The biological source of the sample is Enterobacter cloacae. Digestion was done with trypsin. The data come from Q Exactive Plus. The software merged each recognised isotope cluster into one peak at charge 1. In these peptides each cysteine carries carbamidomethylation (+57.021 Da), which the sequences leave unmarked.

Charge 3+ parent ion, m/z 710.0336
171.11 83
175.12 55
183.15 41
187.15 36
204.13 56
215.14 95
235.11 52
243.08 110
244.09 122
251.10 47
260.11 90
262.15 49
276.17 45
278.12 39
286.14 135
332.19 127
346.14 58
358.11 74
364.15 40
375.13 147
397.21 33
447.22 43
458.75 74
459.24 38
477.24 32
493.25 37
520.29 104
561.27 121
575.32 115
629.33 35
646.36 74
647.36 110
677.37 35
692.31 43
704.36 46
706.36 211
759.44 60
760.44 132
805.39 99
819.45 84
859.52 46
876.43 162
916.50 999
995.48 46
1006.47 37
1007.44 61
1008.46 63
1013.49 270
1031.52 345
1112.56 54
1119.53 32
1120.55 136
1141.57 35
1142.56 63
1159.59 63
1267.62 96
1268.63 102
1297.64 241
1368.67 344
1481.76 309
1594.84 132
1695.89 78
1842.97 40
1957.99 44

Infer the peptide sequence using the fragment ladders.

Taking the precursor at m/z 710.0336 with its charge of 3+, we get a neutral mass of 2127.079 Da.

y ladder as read from the C-terminus, with water plus a proton (19.018) as the base:
y2 204.13: +185.11 = a mass that would fit G + K
y(n) 332.19: +128.06 = a mass that would fit Q, or A + G
y(n) 447.22: +115.03 = a gap consistent with D
y(n) 561.27: +114.05 = a gap consistent with N, or G + G
y(n) 692.31: +131.04 = M
y(n) 805.39: +113.08 = L/I
y(n) 876.43: +71.04 = A
y(n) 1013.49: +137.06 = H
y(n) 1112.56: +99.07 = V
y(n) 1297.64: +185.08 = a mass that would fit A + N, or G + Q
y(n) 1368.67: +71.03 = A
y(n) 1481.76: +113.09 = L/I
y(n) 1594.84: +113.08 = L/I
y(n) 1695.89: +101.05 = T
y(n) 1842.97: +147.08 = F
y(n) 1957.99: +115.02 = D
What remains between the final y ion and the whole peptide (MH+)? 170.10 = a mass that would fit A + V, or G + L/I

Take a proton (1.007) as the start and read the b series from the N-terminus:
b2 171.11: +170.10 = a mass that would fit A + V, or G + L/I
b3 286.14: +115.03 = D

These steps get as far as [170.10 Da]DFTLLA[185.08 Da]VHALM[114.05 Da][115.03 Da][128.06 Da][185.11 Da], leaving the gaps open. Each L may be isoleucine.

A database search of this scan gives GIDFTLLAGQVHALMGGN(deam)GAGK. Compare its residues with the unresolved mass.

170.10 = GI (calculated 170.106)
185.08 = GQ (calculated 185.080)
114.05 = GG (calculated 114.043)
115.03 = N(deam) (calculated 115.027)
128.06 = GA (calculated 128.059)
185.11 = GK (calculated 185.116)
Calculated mass 2127.078 Da; observed 2127.079 Da.

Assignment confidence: very strong
Fragment annotation:
y2	204.13
y4	332.19
y5	447.22
y7	561.27
y8	692.31
y9	805.39
y10	876.43
y11	1013.49
y12	1112.56
y14	1297.64
y15	1368.67
y16	1481.76
y17	1594.84
y18	1695.89
y19	1842.97
y20	1957.99
b2	171.11
b3	286.14
b6-H2O	629.33
p-NH3+++	704.36
int. N(deam)GA	244.09
int. DFT-H2O	346.14
int. DFT	364.15
int. IDFT	477.24